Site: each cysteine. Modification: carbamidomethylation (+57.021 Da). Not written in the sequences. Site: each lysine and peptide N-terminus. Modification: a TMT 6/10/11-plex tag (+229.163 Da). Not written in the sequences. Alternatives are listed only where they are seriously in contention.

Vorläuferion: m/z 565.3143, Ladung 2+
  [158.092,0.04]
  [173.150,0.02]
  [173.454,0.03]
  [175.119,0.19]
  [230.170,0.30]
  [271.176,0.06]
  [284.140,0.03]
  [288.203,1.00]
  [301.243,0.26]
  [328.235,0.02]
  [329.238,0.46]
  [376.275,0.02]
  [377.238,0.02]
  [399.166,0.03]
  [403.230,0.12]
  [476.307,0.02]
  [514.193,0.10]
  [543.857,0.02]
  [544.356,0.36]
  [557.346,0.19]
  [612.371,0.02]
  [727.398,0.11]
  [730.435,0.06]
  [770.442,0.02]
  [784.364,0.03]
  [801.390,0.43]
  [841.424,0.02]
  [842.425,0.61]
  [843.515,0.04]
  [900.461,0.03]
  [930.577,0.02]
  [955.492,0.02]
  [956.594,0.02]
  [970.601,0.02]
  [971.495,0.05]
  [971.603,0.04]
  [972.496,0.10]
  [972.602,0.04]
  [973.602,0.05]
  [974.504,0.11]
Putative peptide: VPWDDLR
Chance of being right: 99%
Modifications: only the fixed ones | Calculated mass: 1128.6130 Da | Share of listed intensity explained: 74% | Bonds covered: 5 of 6 | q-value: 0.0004 | Species: Homo sapiens | Precursor neutral mass: 1128.614 Da | Order taken from the database: P2-W3
Interpreted peaks: 158.092 [y1-NH3], 175.119 [y1], 230.170 [whole tag], 271.176 [y2-NH3], 284.140 [int PW], 288.203 [y2], 301.243 [a1], 329.238 [b1], 399.166 [int PWD], 403.230 [y3], 514.193 [int PWDD], 612.371 [b3], 727.398 [b4], 784.364 [y6-NH3], 801.390 [y6], 842.425 [b5]

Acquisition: The sample was taken from Homo sapiens. Conditions of this sample: material: sperm from semen; clinical group: normal. Cleaved with trypsin. Recorded with HCD fragmentation (instrument: Orbitrap Fusion).